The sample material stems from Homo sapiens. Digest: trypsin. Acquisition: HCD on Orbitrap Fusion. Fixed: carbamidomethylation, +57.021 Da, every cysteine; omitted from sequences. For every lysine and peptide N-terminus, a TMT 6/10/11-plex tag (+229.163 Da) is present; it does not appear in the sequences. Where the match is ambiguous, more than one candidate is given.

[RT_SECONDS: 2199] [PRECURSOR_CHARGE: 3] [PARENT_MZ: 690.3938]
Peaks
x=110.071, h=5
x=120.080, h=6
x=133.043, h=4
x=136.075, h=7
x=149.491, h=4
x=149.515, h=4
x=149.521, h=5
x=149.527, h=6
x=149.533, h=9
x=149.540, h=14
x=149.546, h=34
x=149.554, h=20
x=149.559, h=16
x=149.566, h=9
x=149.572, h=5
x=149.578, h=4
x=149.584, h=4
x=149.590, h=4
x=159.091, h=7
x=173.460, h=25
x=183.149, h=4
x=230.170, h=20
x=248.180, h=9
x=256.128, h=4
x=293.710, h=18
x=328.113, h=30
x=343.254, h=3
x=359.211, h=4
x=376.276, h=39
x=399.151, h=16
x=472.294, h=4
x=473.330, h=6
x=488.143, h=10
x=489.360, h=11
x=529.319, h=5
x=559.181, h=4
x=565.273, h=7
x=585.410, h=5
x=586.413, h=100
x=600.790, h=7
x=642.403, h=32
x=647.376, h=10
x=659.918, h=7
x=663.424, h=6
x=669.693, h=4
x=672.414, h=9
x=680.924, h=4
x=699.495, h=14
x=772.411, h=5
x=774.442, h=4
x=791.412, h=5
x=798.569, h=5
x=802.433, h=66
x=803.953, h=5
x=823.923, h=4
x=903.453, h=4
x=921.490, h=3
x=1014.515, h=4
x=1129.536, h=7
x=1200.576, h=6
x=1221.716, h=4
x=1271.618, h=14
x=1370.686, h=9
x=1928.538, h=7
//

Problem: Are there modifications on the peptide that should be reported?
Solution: Nope.

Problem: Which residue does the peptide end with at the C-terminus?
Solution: Lysine (K).

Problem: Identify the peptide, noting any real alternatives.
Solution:
1. ELGICPDDAAVIPIK (secure, 99%)

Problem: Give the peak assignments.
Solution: 133.043 [Imm-C(cam)]; 230.170 [cleaved tag]; 293.710 [y3++]; 328.113 [internal-PDD]; 359.211 [b1]; 376.276 [y1]; 399.151 [internal-PDDA]; 472.294 [b2]; 488.143 [internal-CPDD]; 489.360 [y2]; 529.319 [b3]; 586.413 [y3]; 642.403 [b4]; 699.495 [y4]; 774.442 [a5]; 798.569 [y5]; 802.433 [b5]; 1014.515 [b7]; 1129.536 [b8]; 1200.576 [b9]; 1271.618 [b10]; 1370.686 [b11]